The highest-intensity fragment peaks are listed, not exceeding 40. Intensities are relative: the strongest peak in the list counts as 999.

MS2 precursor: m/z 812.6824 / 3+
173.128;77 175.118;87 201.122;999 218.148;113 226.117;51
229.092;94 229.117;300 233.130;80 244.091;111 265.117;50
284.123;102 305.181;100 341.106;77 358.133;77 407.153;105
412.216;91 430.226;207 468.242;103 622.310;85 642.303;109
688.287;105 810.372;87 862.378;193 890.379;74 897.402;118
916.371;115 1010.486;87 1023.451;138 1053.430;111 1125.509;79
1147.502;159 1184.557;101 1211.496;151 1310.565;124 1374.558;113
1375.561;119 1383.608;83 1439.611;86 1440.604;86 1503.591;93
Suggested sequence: DIANNEYLEYGTHDDAM[Oxidation]YGTK
Est. probability: 90%
Competing matches: n/a
PTMs: oxidation on M17
Chemical formula: C104H150N26O40S
Precursor mass error: +1.2 ppm
From protein: CASK (MEDL_45082, A0A8S3TFD3)
Taxon: Mytilus edulis
Order not shown by the fragments: D1-I2, A3-E6, Y7-L8, G11-T12, D14-M17, G19-K21
Fragment matches:
201.122 → a2
226.117 → y4-NH3++
229.092 → internal NN
229.117 → b2
244.091 → internal NE
305.181 → y3
358.133 → internal NNE
407.153 → internal NEY
468.242 → y4
890.379 → y15++
916.371 → y8
1053.430 → y9
1147.502 → y11-CH4SO
1211.496 → y11
1310.565 → y12-CH4SO
1374.558 → y12
1375.561 → y12 M+1
1383.608 → b12
1439.611 → y13-CH4SO
1440.604 → y13-CH4SO M+1
1503.591 → y13

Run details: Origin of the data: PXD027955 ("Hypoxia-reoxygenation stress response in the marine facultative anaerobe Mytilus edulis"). Derived from Mytilus edulis. Conditions of this sample: material: digestive gland mitochondria; extract: phosphoprotein enrichment; treatment: hypoxia-reoxygenation (10 min anoxia, 15 min reoxygenation). The digesting enzyme was trypsin. Spectra from Q Exactive.